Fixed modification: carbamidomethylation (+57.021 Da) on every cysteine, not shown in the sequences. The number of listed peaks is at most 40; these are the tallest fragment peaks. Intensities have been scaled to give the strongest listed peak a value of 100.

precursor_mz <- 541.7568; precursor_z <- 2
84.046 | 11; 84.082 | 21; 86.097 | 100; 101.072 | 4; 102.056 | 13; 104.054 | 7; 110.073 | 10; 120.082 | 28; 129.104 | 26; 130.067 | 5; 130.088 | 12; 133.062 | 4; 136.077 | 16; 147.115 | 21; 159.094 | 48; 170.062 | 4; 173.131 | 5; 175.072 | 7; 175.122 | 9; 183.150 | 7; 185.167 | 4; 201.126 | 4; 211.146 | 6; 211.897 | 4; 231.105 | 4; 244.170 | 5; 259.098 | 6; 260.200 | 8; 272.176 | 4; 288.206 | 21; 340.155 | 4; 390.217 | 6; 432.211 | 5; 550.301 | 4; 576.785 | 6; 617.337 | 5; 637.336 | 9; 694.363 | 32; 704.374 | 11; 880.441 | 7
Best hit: DSWGSFDLR
Confidence in the match: 99%
Modified residues: none; Monoisotopic mass: 1081.4829 Da; Mass error: +14.9 ppm; Explained intensity: 52%; Bond coverage: 6 of 8; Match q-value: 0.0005; From protein: FMR1-interacting protein NUFIP2 (NUFIP2, Q7Z417); Specificity: one end was not made by the enzyme; Order not fixed by the main ion series: D1-S2, F6-D7
Ion assignments: imm L/I (86.097), imm F (120.082), imm W (159.094), a2 (175.072), y1 (175.122), y2 (288.206), y7-NH3 2+ (432.211), y4 (550.301), y5 (637.336), y6 (694.363), y7 (880.441)

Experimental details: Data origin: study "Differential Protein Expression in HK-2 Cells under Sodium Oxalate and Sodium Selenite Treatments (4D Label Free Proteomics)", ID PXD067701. The sample is from Homo sapiens. Sample details: strain: HK-2; material: cells. Digestion: trypsin. The spectra come from Q Exactive, and fragmentation was by HCD.